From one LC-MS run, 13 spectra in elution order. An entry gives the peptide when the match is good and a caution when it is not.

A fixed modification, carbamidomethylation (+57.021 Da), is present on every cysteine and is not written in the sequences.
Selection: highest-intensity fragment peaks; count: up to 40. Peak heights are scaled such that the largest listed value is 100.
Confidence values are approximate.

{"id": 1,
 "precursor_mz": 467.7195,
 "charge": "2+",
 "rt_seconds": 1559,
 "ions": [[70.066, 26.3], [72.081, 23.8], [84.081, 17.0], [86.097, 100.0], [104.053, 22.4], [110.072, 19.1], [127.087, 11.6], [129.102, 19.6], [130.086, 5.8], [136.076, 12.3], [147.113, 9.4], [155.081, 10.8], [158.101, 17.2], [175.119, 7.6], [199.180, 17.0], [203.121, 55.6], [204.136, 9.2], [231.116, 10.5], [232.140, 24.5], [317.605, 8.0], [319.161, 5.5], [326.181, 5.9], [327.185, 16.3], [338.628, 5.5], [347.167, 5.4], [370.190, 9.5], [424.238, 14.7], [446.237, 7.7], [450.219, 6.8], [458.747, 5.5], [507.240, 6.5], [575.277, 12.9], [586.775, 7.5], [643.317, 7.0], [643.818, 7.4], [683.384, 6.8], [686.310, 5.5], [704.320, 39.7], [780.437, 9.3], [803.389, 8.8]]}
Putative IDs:
1. MVEEVDGR, probability 99%
Formula: C37H63N11O15S
Observed mass: 933.424 Da
Order not fixed by the main ion series: none
Annotated peaks:
  72.08 imm(V)
  104.05 imm(M)
  175.12 y1
  203.12 a2
  231.12 b2
  232.14 y2
  347.17 y3
  446.24 y4
  575.28 y5
  686.31 y6-18
  704.32 y6
  803.39 y7

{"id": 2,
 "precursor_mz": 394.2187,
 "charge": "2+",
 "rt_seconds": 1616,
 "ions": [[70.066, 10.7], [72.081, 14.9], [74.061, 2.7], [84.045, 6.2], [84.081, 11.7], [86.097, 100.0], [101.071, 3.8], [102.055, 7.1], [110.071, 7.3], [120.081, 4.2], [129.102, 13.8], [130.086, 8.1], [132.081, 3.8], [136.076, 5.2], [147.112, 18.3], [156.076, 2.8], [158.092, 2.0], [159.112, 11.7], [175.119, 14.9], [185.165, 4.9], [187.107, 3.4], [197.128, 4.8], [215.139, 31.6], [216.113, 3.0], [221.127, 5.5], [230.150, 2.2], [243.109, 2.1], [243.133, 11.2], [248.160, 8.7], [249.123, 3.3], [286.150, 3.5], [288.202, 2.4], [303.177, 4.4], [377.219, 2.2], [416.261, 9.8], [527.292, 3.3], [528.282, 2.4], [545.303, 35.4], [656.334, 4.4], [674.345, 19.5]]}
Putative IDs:
1. LNGLENK, probability 70%
2. IEAGIER, probability 10%
3. anything else, probability 20%
Observed mass: 786.423 Da
Annotated peaks (first sequence):
  84.05 imm(E-18)
  84.08 imm(K-17)
  86.10 imm(L/I)
  102.06 imm(E)
  129.10 y1-18
  130.09 y1-17
  147.11 y1
  527.29 b5
  656.33 y6-18
  674.35 y6

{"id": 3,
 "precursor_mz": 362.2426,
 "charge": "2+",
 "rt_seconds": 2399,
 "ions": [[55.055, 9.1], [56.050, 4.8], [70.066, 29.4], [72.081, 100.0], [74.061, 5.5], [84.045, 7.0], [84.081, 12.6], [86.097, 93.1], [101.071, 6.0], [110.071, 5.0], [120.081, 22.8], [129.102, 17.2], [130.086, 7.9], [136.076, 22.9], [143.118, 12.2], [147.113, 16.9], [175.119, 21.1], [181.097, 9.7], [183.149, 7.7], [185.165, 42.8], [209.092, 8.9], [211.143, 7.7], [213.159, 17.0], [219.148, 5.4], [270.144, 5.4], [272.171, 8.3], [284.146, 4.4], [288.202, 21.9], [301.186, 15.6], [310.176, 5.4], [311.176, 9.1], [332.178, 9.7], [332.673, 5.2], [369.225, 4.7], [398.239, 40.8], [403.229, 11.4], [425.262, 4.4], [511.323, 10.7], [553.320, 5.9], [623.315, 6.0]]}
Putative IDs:
1. VILPPGK, probability 99%
Formula: C35H62N8O8
Observed mass: 722.471 Da
Order not fixed by the main ion series: V1-I2, P5-G6
Annotated peaks:
  70.07 imm(P)
  72.08 imm(V)
  84.08 imm(K-17)
  86.10 imm(L/I)
  129.10 y1-18
  130.09 y1-17
  147.11 y1
  183.15 int LP-28
  185.17 a2
  211.14 int LP
  213.16 b2
  301.19 y3
  398.24 y4
  511.32 y5

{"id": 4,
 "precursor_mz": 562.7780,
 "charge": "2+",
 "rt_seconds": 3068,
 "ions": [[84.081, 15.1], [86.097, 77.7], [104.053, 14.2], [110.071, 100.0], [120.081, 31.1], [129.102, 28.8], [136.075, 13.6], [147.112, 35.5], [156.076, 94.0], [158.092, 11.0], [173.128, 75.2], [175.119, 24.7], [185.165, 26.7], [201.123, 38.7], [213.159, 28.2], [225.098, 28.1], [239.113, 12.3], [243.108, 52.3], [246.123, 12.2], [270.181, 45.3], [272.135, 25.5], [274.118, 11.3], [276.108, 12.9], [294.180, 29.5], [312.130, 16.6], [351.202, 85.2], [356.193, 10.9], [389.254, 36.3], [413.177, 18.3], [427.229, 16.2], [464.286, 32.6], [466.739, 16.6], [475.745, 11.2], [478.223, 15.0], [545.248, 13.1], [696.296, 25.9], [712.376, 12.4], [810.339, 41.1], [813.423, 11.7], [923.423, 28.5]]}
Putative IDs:
1. SIINSMSESR with an M+1 precursor, probability 85%
2. anything else, probability 15%
Formula: C44H78N14O18S
Observed mass: 1123.541 Da (M+1 peak)
Order not fixed by the main ion series: S1-I2, S5-M6, S7-S9
Annotated peaks:
  86.10 imm(L/I)
  104.05 imm(M)
  158.09 y1-17
  173.13 a2
  175.12 y1
  201.12 b2
  478.22 y4
  696.30 y6
  810.34 y7
  923.42 y8

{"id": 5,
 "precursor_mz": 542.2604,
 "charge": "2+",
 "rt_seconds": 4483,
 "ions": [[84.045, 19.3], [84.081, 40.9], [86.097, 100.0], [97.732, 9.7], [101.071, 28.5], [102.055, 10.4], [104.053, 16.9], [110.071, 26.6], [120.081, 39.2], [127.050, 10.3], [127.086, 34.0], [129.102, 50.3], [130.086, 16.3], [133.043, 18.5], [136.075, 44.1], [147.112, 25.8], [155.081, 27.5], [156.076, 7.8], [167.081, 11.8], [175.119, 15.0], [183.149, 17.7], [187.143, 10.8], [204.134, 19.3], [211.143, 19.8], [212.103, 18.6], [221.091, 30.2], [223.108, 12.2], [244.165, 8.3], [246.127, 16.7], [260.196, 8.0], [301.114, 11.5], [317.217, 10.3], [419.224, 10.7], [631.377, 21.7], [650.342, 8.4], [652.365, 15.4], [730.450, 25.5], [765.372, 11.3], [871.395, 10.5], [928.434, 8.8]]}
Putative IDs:
1. GDQMSTFLGK, probability 99%
Formula: C46H74N12O16S
Observed mass: 1082.506 Da
Order not fixed by the main ion series: G1-Q3, S5-F7
Annotated peaks:
  84.05 imm(Q-17)
  84.08 imm(K-17)
  86.10 imm(L/I)
  101.07 imm(Q)
  104.05 imm(M)
  120.08 imm(F)
  129.10 y1-18
  130.09 y1-17
  147.11 y1
  204.13 y2
  301.11 b3
  317.22 y3
  652.37 y6

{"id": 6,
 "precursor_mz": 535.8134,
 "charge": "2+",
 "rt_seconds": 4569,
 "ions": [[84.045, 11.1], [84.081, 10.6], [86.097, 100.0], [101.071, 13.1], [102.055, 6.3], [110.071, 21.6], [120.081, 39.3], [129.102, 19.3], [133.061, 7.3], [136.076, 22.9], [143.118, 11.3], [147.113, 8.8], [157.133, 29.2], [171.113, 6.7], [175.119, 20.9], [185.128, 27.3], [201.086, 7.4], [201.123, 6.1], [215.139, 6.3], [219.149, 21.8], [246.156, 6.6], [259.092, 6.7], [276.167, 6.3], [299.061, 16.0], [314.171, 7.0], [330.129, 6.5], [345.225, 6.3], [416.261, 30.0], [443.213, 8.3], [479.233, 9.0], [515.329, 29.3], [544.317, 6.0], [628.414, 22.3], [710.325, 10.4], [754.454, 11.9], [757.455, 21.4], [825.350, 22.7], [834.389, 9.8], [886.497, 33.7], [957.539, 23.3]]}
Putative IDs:
1. IAEELVAVAR, probability 99%
Formula: C47H83N13O15
Observed mass: 1069.612 Da
Order not fixed by the main ion series: none
Annotated peaks:
  84.05 imm(E-18)
  86.10 imm(L/I)
  102.06 imm(E)
  143.12 int VA-28
  157.13 a2
  171.11 int VA
  175.12 y1
  185.13 b2
  201.09 int AE
  246.16 y2
  259.09 int EE
  314.17 b3
  330.13 int AEE
  345.23 y3
  416.26 y4
  443.21 b4
  515.33 y5
  628.41 y6
  757.46 y7
  886.50 y8
  957.54 y9

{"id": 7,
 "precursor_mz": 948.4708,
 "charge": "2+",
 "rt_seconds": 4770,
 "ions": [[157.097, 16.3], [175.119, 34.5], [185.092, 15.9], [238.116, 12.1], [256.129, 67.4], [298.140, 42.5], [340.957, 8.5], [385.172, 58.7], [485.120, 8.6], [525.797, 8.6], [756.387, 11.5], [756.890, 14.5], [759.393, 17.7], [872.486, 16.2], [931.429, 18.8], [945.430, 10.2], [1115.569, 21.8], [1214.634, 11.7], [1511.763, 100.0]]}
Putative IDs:
1. SPAEPEAVNEIQQNELK, probability 90%
Formula: C80H130N22O31
Observed mass: 1894.927 Da
Order not fixed by the main ion series: S1-P2, P5-A7, N9-E10, Q12-K17
Annotated peaks:
  157.10 a2
  185.09 b2
  238.12 b3-18
  256.13 b3
  298.14 int PAE
  385.17 b4
  756.39 y13^2+
  756.89 y13^2+ isotope
  759.39 y6
  872.49 y7
  1115.57 y9
  1214.63 y10
  1511.76 y13

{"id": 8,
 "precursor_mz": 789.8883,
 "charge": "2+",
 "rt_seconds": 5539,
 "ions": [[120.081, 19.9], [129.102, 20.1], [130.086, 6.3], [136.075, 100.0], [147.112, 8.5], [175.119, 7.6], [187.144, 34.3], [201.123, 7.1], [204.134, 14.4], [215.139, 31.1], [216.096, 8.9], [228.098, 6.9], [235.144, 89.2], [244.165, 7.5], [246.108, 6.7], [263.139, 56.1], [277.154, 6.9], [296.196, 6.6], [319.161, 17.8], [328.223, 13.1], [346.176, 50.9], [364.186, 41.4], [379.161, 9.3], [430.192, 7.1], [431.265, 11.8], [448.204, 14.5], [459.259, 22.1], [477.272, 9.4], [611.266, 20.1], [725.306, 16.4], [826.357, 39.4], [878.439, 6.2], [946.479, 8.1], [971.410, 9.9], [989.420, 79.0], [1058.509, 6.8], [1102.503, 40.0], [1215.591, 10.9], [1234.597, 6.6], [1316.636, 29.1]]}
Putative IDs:
1. TGSVLENGVSDFEPK, probability 90%
Formula: C68H107N17O26
Observed mass: 1577.762 Da
Order not fixed by the main ion series: T1-S3, L5-E13
Annotated peaks:
  120.08 imm(F)
  129.10 y1-18
  130.09 y1-17
  147.11 y1
  228.10 b3-18
  244.17 y2
  246.11 b3
  1234.60 y11
  1316.64 y12-17

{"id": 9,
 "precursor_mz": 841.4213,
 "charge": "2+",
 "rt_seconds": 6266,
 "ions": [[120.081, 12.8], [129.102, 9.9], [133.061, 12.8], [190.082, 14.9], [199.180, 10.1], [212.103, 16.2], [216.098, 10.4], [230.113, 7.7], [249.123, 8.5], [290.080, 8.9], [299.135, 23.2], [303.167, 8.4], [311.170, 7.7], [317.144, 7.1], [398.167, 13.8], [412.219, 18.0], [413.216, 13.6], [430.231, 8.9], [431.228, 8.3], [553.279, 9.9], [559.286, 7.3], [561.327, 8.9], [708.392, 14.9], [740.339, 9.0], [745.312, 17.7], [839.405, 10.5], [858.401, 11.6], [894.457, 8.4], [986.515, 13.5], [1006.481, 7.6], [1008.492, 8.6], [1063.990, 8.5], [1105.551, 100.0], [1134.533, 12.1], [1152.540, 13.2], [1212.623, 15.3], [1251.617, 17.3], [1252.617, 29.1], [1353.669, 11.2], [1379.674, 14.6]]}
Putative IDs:
1. LSQTFPNADFAEITK, probability 99%
Formula: C76H116N18O25
Observed mass: 1680.828 Da
Order not fixed by the main ion series: L1-Q3, A11-K15
Annotated peaks:
  120.08 imm(F)
  129.10 y1-18
  212.10 int PN
  216.10 int SQ
  230.11 int QT
  249.12 int TF
  299.14 int SQT-18
  311.17 b3-18
  317.14 int SQT
  398.17 int PNAD
  412.22 y7^2+
  430.23 b4
  553.28 y10^2+
  559.29 b5-18
  561.33 y5
  708.39 y6
  894.46 y8
  1008.49 y9
  1105.55 y10
  1252.62 y11
  1353.67 y12

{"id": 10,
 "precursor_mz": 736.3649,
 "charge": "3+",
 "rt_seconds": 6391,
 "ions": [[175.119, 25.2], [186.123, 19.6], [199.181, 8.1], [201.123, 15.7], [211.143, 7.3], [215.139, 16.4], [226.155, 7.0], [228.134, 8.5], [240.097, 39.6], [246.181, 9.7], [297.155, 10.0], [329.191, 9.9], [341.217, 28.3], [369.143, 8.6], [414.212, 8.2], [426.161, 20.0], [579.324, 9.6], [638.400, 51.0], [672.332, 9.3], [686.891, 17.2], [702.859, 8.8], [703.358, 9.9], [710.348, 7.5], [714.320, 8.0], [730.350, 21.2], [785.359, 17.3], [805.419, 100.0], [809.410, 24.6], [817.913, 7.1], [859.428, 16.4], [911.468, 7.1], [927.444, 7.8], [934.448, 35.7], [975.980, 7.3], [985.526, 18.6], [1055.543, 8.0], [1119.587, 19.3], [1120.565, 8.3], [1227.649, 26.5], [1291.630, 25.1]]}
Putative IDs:
1. QQEGFAAALGDGKEPEGIFSR, probability 99%
Formula: C96H147N27O33
Observed mass: 2206.073 Da
Order not fixed by the main ion series: G4-F5, G10-D11, G12-E14, P15-E16, G17-S20
Annotated peaks:
  175.12 y1
  186.12 int GK
  240.10 b2-17
  369.14 b3-17
  426.16 b4-17
  579.32 y5
  702.86 y13^2+
  703.36 y13^2+ isotope
  714.32 b7-18
  730.35 parent-18^3+
  785.36 b8-18
  805.42 y7
  809.41 y16^2+
  911.47 y18^2+
  975.98 y19^2+
  1119.59 y10
  1291.63 y12

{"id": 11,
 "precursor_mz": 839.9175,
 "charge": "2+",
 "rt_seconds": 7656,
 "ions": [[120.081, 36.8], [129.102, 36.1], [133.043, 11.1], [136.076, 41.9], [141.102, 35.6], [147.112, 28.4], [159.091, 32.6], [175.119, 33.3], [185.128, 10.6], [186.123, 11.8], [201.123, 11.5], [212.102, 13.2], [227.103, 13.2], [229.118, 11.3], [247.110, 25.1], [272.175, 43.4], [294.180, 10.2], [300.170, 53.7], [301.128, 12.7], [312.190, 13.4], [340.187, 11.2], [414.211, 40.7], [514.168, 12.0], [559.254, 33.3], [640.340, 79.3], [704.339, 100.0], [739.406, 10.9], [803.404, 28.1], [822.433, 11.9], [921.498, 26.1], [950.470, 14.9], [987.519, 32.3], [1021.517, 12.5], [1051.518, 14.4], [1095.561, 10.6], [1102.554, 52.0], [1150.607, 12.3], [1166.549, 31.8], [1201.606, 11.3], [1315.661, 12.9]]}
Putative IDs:
1. LWNVDTFVPVGEM[+15.9949]R, probability 99%
Formula: C76H115N19O22S
Observed mass: 1677.820 Da
Order not fixed by the main ion series: L1-W2, P9-M13
Annotated peaks:
  120.08 imm(F)
  159.09 imm(W)
  175.12 y1
  272.18 a2
  300.17 b2
  301.13 int WN
  414.21 b3
  640.34 y6-64
  704.34 y6
  739.41 y7-64
  803.40 y7
  950.47 y8
  987.52 y9-64
  1051.52 y9
  1102.55 y10-64
  1166.55 y10
  1315.66 y12-64

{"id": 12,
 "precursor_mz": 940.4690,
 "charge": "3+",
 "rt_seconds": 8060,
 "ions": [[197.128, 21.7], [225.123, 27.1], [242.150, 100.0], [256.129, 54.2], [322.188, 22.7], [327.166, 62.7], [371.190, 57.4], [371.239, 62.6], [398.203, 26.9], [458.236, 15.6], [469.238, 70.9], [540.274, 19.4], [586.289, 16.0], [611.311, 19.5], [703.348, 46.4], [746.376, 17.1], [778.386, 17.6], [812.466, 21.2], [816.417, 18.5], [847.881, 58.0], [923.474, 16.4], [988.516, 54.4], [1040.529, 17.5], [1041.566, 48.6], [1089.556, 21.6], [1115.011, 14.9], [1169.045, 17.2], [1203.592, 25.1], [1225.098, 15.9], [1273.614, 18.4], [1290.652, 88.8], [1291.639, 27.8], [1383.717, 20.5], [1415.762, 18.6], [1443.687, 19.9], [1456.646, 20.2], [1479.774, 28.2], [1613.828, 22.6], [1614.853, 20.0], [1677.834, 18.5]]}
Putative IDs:
1. LQELTGSEGQVFM[+15.9949]ENVTQLLQSSHK, probability 90%
Formula: C120H195N33O43S
Observed mass: 2818.385 Da
Order not fixed by the main ion series: L1-Q2, L4-V11, F12-M13, E14-V16, T17-Q18, S22-K25
Annotated peaks:
  225.12 b2-17
  242.15 b2
  371.19 b3
  458.24 y4
  586.29 y5
  812.47 y7
  1041.57 y9
  1225.10 y22^2+
  1383.72 y12
  1613.83 y14-64
  1677.83 y14

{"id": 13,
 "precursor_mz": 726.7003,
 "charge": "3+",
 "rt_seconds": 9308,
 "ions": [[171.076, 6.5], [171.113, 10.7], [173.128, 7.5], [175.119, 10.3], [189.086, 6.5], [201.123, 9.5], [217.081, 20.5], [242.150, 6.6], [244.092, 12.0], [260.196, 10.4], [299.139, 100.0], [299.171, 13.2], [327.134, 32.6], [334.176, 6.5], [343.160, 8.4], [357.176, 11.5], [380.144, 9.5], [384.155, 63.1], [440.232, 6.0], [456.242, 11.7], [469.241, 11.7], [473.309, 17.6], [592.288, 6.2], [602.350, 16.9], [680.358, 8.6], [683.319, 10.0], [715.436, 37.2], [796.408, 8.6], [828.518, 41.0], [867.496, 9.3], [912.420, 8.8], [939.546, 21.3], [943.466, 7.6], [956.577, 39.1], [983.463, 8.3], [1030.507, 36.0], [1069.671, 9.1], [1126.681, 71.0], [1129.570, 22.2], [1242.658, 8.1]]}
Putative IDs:
1. TDYLTVDQLVSFLNEHQR, probability 99%
Formula: C96H148N26O32
Observed mass: 2177.079 Da
Order not fixed by the main ion series: T1-D2, L4-Q8, N14-E15, H16-Q17
Annotated peaks:
  175.12 y1
  189.09 a2
  217.08 b2
  380.14 b3
  440.23 y3
  683.32 y5
  796.41 y6
  943.47 y7
  1030.51 y8
  1129.57 y9
  1242.66 y10
Looks chimeric with: YYGLQILENVIK, charge 2, m/z 726.91; its peaks: y2 260.20, b2 327.13, b3 384.16, y4 473.31, y5 602.35, y6 715.44, y7 828.52, y8 956.58, y10 1126.68

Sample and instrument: The sample is from Mus musculus. Sample conditions: material: whole brain; genotype: microglia-specific Grb2 knockout (Cx3cr1-Cre Grb2 fl/fl); health: hydrocephalus. Protease for the digest: trypsin. Fragment spectra were generated by HCD and measured on Q Exactive Plus.